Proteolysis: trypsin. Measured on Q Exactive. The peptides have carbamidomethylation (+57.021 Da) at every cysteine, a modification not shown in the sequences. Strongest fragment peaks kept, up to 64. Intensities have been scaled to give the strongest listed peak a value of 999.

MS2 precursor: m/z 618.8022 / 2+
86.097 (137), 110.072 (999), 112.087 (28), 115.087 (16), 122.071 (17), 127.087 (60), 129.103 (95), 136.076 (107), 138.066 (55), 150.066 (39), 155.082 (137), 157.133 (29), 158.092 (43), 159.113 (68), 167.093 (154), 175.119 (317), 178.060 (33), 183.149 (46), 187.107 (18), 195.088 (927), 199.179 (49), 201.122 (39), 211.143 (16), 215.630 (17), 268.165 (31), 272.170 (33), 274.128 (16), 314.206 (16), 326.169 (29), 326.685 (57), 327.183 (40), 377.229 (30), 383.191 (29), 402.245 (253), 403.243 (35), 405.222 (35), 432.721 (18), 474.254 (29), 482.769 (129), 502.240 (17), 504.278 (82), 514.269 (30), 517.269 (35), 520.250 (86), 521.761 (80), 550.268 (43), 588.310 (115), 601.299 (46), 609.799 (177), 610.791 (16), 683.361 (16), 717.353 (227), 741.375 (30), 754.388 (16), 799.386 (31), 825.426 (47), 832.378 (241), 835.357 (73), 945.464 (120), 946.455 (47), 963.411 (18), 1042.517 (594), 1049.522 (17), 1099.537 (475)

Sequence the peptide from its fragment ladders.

From precursor m/z 618.8022 and charge 2+, the neutral mass comes to 1235.590 Da.

For the y series, read from the C-terminus and start from water plus a proton (19.018):
y1 175.119: +156.101 = R
y3 402.245: +227.126 = possibly A + R, or L/I + N, or Q + V
y4 517.269: +115.024 = D
y5 588.310: +71.041 = A
y6 717.353: +129.043 = E
y7 832.378: +115.025 = D
y8 945.464: +113.086 = L/I
y9 1042.517: +97.053 = P
y10 1099.537: +57.020 = G
The gap from the last y ion to the whole peptide (MH+) is 137.06, which corresponds to H

b series read N-terminus first; origin at a proton (1.007):
b2 195.088: +194.081 = possibly G + H
b4 405.222: +210.134 = possibly L/I + P
b5 520.250: +115.028 = D
b ion 835.357: +315.107 = possibly E + W
b ion 963.411: +128.054 = Q
The gap from the last b ion to the whole peptide (MH+, less water) is 255.18, which corresponds to possibly R + V

Given the precursor mass, the b ion at 963.411 and the y ion at 175.119 break bonds that are 99.07 apart: V

HGPLDEADQVR is the matched peptide, and its calculated mass is 1235.589 Da. Note that the steps do not separate L from I.

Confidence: secure, 99%
Marked peaks: y1 175.119 | y3 402.245 | y4 517.269 | y5 588.310 | y6 717.353 | y7 832.378 | y8 945.464 | y9 1042.517 | y9^2+ 521.761 | y10 1099.537 | y10^2+ 550.268 | b2 195.088 | b4 405.222 | b5 520.250 | b8 835.357 | b9 963.411 | y1-NH3 158.092 | b3-H2O 274.128 | b5-H2O 502.240 | a2 167.093 | a4 377.229 | prec-H2O^2+ 609.799 | int(GP-CO) 127.087 | int(GP) 155.082 | int(PL-CO) 183.149 | int(PL) 211.143 | int(GPL) 268.165 | int(PLD) 326.169 | int(GPLD) 383.191 | immonium L/I 86.097 | immonium H 110.072 | immonium R-NH3 112.087